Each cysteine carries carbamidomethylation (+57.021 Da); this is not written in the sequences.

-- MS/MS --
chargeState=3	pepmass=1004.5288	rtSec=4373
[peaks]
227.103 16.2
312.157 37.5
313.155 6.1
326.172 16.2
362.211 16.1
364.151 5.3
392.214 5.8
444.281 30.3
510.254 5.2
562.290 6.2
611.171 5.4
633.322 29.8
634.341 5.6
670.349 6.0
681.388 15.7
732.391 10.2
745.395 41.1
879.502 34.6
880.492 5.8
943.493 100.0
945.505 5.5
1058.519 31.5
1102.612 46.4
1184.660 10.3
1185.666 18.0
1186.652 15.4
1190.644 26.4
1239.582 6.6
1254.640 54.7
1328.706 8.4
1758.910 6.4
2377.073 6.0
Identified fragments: 444.28 is y4, 745.40 is y7 +PGM(+15.99), 943.49 is y9 +PT, 1058.52 is y10 +D, 1254.64 is y12 +PV, 362.21 is b3 +VVY, 562.29 is b5 +AE, 633.32 is b6 +A, 732.39 is b7 +V, 1102.61 is b10 +EKL, 1328.71 is b12 +PE, 681.39 is y7-CH4SO, 1190.64 is y12-CH4SO, 227.10 is PE internal, 312.16 is PVD internal, 326.17 is PEV internal, 364.15 is YAE internal, 510.25 is PVDPT internal
Likeliest peptide: VVYAEAVEKLPEVATGTPVDPTPGM(+15.99)PTVK [90%]
Precursor mass error: +2.4 ppm | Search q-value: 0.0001 | Neutral mass: 3010.565 Da | Residues whose order the peaks leave open: V1-Y3, A4-E5, E8-L10, P11-E12, V13-T17, P18-V19, P21-T22, P23-M25, P26-K29

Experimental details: Biological source: Microbacterium sp. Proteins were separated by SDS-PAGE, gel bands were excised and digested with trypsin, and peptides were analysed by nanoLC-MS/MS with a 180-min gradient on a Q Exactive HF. Experimental condition: strain: HG3. The protein sample was treated with trypsin for digestion. MS used: Q Exactive HF.